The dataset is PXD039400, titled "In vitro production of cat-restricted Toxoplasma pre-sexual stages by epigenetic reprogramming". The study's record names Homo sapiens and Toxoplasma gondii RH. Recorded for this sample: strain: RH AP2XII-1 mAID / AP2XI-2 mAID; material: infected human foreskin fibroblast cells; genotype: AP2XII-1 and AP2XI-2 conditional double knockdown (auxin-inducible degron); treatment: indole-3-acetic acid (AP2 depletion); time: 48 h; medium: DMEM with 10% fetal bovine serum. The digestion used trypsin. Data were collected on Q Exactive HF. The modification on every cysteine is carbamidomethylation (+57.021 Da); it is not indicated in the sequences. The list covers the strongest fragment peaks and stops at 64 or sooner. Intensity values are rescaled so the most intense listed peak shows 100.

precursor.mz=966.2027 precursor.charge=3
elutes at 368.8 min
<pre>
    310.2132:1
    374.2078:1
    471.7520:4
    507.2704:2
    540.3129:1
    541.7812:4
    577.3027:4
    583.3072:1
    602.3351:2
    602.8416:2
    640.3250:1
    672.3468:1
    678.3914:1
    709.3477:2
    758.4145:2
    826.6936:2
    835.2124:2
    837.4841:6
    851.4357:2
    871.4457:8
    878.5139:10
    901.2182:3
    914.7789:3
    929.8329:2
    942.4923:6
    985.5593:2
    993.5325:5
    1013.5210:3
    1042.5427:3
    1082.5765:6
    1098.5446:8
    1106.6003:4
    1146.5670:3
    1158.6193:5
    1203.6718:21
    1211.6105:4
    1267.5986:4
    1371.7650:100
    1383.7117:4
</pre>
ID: VLPLYPEASLAASAAAPAPLDSLFASVVR (confidence 0.90)
Modified residues: none | Chemical formula: C134H214N32O39 | Calculated monoisotopic mass: 2895.5746 Da | Error: +4.0 ppm | Taxon: Toxoplasma gondii | Observed mass: 2895.586 Da | Order not shown by the fragments: V1-P3, L4-A16, P17-A18, S22-L23, F24-R29
Ions assigned: 1371.7650 y13 | 1203.6718 y11 | 878.5139 y8 | 993.5325 y9 | 1106.6003 y10 | 602.8416 y11++ iso1 | 602.3351 y11++ | 678.3914 y6 | 374.2078 int(PLY) | 310.2132 b3